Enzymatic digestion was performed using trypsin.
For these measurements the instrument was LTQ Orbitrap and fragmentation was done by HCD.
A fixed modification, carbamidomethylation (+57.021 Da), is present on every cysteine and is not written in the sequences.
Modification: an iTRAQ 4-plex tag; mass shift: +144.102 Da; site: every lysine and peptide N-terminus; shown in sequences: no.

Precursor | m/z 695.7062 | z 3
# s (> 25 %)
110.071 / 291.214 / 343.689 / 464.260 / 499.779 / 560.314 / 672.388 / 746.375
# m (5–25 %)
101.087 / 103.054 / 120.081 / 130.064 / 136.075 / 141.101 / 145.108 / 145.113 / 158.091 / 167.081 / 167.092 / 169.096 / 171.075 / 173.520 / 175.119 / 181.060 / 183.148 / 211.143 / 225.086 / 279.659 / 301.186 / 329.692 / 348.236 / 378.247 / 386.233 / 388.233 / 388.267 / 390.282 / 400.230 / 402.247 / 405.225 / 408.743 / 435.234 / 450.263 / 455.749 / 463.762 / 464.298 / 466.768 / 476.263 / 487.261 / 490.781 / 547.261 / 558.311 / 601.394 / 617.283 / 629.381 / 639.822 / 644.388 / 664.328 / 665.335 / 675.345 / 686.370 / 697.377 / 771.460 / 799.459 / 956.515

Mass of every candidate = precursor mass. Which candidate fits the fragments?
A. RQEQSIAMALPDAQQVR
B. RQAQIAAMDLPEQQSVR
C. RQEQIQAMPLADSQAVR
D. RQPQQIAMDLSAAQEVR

Choice C, RQEQIQAMPLADSQAVR.

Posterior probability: 99%
Explained peaks: y1 +R 175.12 | y5 560.31 | y6 +D 675.35 | y7 +A 746.38 | y9 +PL 956.52 | b3 +RQE 558.31 | b3^2+ 279.66 | b4 +Q 686.37 | b4^2+ 343.69 | b5 +I 799.46 | b5^2+ 400.23 | b6^2+ +Q 464.26 | b7^2+ +A 499.78 | y1-17 158.09 | b6-17^2+ 455.75 | b11-17^2+ 697.38 | a5 771.46 | internal-PL-28 183.15 | internal-PL 211.14 | cleaved tag 145.11